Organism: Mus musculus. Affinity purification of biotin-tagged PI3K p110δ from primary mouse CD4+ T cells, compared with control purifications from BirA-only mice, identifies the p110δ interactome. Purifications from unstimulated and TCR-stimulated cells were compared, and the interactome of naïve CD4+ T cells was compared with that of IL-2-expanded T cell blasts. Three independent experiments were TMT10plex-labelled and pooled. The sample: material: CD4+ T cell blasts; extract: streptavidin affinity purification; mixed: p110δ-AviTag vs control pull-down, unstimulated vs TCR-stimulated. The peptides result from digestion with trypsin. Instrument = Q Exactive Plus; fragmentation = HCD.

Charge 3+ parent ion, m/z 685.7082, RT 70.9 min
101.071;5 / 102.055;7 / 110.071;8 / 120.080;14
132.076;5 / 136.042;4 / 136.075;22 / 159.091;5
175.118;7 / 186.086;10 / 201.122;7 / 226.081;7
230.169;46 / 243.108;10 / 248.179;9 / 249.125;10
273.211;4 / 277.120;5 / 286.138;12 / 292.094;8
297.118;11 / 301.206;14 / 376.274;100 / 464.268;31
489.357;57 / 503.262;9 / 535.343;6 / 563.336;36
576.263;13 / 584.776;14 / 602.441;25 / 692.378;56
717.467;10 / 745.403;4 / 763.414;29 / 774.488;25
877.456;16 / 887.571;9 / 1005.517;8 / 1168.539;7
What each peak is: [(376.274, "y1"), (489.357, "y2"), (692.378, "b4"), (230.169, "tag ion"), (563.336, "b3"), (464.268, "b2"), (763.414, "b5"), (602.441, "y3"), (774.488, "y5"), (136.075, "immonium Y"), (877.456, "b6"), (301.206, "b1"), (286.138, "LGD internal"), (186.086, "AN internal"), (243.108, "NQ internal"), (249.125, "M(diox)L-CO internal"), (717.467, "y4"), (887.571, "y6"), (292.094, "QM(diox) internal"), (1005.517, "b7"), (102.055, "immonium E"), (1168.539, "b8"), (535.343, "a3"), (101.071, "immonium Q"), (277.120, "M(diox)L internal"), (745.403, "b5-H2O"), (273.211, "a1")]
Match: (tmt)-AYVEANQM(diox)LGDLIK(tmt) [highly likely]
Formula: C85[13C]8H153N19[15N]2O28S; Calculated mass: 2054.1124 Da; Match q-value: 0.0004